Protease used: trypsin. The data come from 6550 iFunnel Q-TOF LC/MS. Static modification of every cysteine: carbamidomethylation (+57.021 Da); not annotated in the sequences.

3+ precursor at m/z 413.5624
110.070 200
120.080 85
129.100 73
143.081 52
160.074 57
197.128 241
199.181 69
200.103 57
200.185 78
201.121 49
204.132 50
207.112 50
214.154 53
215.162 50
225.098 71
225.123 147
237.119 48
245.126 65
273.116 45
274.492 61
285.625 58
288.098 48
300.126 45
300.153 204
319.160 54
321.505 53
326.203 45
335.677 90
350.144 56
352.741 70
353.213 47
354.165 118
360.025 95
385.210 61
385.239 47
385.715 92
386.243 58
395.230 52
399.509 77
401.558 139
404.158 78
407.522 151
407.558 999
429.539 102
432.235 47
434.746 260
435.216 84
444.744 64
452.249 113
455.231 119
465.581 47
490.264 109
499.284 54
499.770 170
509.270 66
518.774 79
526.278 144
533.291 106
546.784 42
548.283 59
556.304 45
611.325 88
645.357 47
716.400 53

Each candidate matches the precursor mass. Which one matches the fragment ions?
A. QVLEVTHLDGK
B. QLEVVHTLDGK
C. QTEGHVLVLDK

Answer: B

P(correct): 99%
Labelled peaks: {"204.132": "y2+", "319.160": "y3+", "432.235": "y4+", "533.291": "y5+", "335.677": "y6++", "385.210": "y7++", "434.746": "y8++", "546.784": "b10++", "490.264": "y9-H2O++", "225.123": "b2-NH3+", "354.165": "b3-NH3+", "452.249": "b4-H2O+", "509.270": "b9-H2O++", "214.154": "a2+", "407.558": "parent-H2O+++", "110.070": "immonium H"}